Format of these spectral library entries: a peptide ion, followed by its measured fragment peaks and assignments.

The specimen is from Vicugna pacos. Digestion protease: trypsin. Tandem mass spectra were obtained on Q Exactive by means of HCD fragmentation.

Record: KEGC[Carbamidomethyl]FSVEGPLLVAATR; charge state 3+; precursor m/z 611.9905
283.143 (1.00)
136.075 (0.82)
517.309 (0.74) y5
175.119 (0.69) y1
286.176 (0.67)
129.102 (0.65)
418.240 (0.56) y4
127.086 (0.54)
630.392 (0.52) y6
383.229 (0.44)
311.138 (0.37)
610.237 (0.29)
260.196 (0.25)
482.237 (0.23)
183.149 (0.21)
465.210 (0.21)
240.170 (0.20)
158.092 (0.19) y1-17
328.164 (0.18)
347.202 (0.18) y3
276.169 (0.17) y2
302.149 (0.16)
303.203 (0.16)
259.140 (0.15) y2-17
555.324 (0.15)
897.551 (0.15) y9
602.287 (0.15)
147.113 (0.14)
365.220 (0.14)
155.081 (0.14)
201.123 (0.14)
173.128 (0.14)
994.426 (0.12) b9
211.144 (0.12)
185.164 (0.12)
297.156 (0.12) b3-18
808.362 (0.11) b7
729.420 (0.11)
743.473 (0.11) y7
199.107 (0.10)
268.165 (0.10) internal GPL
890.389 (0.10)
270.144 (0.10)
330.175 (0.10) y3-17
570.327 (0.10)
319.176 (0.09)
227.102 (0.09)
130.086 (0.09)
294.180 (0.08)
144.077 (0.08)
240.134 (0.08) b2-18
420.192 (0.08)
290.148 (0.08)
709.293 (0.08) b6
197.128 (0.08)
255.144 (0.08)
500.355 (0.08)
159.112 (0.08)
171.112 (0.08)
1061.569 (0.08)
840.532 (0.08) y8
298.139 (0.07) b3-17
215.139 (0.07)
274.186 (0.07)
Estimated confidence: 0.99

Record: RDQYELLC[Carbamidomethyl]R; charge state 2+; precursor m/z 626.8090
175.118 (1.00) y1
110.071 (0.52)
603.859 (0.49)
268.139 (0.44)
112.087 (0.41) imm(R-17)
127.086 (0.31)
136.075 (0.30) imm(Y)
603.360 (0.28)
255.144 (0.28)
129.102 (0.26)
133.043 (0.24) imm(C(cam))
158.092 (0.24) y1-17
240.147 (0.22)
120.081 (0.22)
115.086 (0.22)
331.106 (0.18)
171.076 (0.18)
101.071 (0.18) imm(Q)
272.171 (0.17)
234.090 (0.17)
325.186 (0.17)
102.055 (0.16) imm(E)
189.069 (0.16)
624.861 (0.15)
242.149 (0.15)
173.092 (0.15)
494.235 (0.15)
173.128 (0.14)
116.070 (0.14)
262.085 (0.14)
692.298 (0.13) b5
140.081 (0.12)
171.112 (0.12)
950.509 (0.12)
618.293 (0.11) prec-17(2+)
272.134 (0.11) b2
939.586 (0.10)
555.325 (0.10)
595.348 (0.10)
128.082 (0.10)
938.577 (0.10)
347.166 (0.10)
675.324 (0.10)
343.197 (0.10)
100.076 (0.09)
616.850 (0.09)
750.385 (0.09)
622.326 (0.09)
169.133 (0.09)
318.119 (0.09) y2-17
157.108 (0.09) y1-18
212.102 (0.09)
255.108 (0.09) b2-17
513.314 (0.09)
538.263 (0.08)
143.081 (0.08)
125.071 (0.08)
131.118 (0.08)
251.149 (0.08)
244.073 (0.08)
153.065 (0.07)
183.125 (0.07)
805.377 (0.07) b6
612.383 (0.07)
Estimated confidence: 0.98